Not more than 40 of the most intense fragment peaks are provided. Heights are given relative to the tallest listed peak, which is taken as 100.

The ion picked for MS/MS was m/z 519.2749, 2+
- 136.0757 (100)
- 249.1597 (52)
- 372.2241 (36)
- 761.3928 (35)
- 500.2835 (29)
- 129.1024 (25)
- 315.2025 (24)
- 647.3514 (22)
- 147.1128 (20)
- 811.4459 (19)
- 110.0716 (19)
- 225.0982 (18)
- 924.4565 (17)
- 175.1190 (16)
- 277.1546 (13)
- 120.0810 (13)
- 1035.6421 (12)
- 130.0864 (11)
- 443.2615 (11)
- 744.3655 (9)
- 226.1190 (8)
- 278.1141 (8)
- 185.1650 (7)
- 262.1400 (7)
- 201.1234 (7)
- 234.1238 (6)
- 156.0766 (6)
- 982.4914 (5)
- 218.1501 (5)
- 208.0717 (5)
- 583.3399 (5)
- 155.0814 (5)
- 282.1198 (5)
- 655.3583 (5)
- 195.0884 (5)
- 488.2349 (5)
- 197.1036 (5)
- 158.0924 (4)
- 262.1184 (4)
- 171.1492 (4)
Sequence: IYNFGAGPAK (99%)
Modified residues: none; Molecular formula: C49H72N12O13; Calculated mass: 1036.5342 Da; Intensity explained: 75%; Taxon: Spodoptera frugiperda
Peak annotations:
- Imm-F, 120.08
- y1-18, 129.10
- y1-17, 130.09
- Imm-Y, 136.08
- y1, 147.11
- int. GP, 155.08
- y2-17, 201.12
- y2, 218.15
- int. AGP, 226.12
- int. NF-28, 234.12
- a2, 249.16
- int. NF, 262.12
- b2, 277.15
- int. YN, 278.11
- y3, 315.20
- y4, 372.22
- y5, 443.26
- y6, 500.28
- y7, 647.35
- y8-17, 744.37
- y8, 761.39
- y9, 924.46

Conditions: Species listed for the study: Spodoptera frugiperda and Trichoplusia ni. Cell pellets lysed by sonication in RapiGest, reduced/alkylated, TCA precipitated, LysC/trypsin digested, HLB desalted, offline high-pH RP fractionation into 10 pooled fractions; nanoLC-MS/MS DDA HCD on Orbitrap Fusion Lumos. Cleavage enzyme: trypsin. Note that fragments of known charge are reported as if singly charged.